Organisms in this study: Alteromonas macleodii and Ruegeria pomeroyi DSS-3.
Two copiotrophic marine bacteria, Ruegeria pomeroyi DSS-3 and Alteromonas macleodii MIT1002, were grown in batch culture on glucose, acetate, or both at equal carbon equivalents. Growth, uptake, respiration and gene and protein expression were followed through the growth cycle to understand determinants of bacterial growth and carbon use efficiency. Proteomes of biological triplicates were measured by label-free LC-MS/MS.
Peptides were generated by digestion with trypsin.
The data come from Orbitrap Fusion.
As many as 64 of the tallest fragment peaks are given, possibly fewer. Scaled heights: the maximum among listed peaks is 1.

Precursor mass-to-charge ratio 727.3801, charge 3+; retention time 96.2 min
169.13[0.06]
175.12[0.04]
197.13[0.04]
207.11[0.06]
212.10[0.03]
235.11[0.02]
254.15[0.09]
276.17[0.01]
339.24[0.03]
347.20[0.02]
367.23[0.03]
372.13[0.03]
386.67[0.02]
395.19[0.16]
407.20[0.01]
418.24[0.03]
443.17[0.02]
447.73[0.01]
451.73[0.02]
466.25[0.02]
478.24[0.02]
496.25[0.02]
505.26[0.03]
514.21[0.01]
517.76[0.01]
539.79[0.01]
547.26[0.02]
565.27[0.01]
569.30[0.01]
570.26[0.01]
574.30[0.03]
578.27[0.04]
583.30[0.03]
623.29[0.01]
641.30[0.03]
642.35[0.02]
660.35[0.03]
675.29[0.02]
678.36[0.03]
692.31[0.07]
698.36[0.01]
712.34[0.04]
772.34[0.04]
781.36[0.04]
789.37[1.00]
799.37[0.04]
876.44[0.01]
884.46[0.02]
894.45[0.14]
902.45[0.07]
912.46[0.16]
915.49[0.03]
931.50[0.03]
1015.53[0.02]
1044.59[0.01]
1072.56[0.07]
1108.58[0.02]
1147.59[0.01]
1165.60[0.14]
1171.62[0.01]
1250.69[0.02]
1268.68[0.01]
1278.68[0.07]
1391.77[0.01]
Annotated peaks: int(PV-CO) 169.13; y1 175.12; int(PV) 197.13; a2 207.11; int(PN) 212.10; b2 235.11; int(PVG) 254.15; y2 276.17; y3 347.20; int(LPVG) 367.23; int(PNC[Carbamidomethyl]) 372.13; y7-NH3++ 386.67; y7++ 395.19; int(PTHA) 407.20; y4 418.24; int(PNC[Carbamidomethyl]A) 443.17; b9-H2O++ 447.73; y8++ 451.73; int(PTHAA) 478.24; b10-H2O++ 496.25; b10++ 505.26; int(PNC[Carbamidomethyl]AA) 514.21; int(PTHAAS) 565.27; b12-H2O++ 574.30; y5 578.27; b12++ 583.30; b6-H2O 623.29; b6 641.30; y6-NH3 675.29; y6 692.31; b7 712.34; y7-NH3 772.34; b8-H2O 781.36; y7 789.37; b8 799.37; a9 884.46; b9-H2O 894.45; y8 902.45; b9 912.46; y9 1015.53; y10 1072.56; b11 1108.58; b12-H2O 1147.59; b12 1165.60; y11 1171.62; a13 1250.69; y12 1268.68; b13 1278.68; b14 1391.77
Candidate sequences:
1) SFPTHAASLPVGLIPNC[Carbamidomethyl]AATR, probability 99%
Matched intensity: 91%
Protein match: Fumarate hydratase class I (SPO1498, Q5LTB6)
Order not shown by the fragments: S1-F2, P3-A6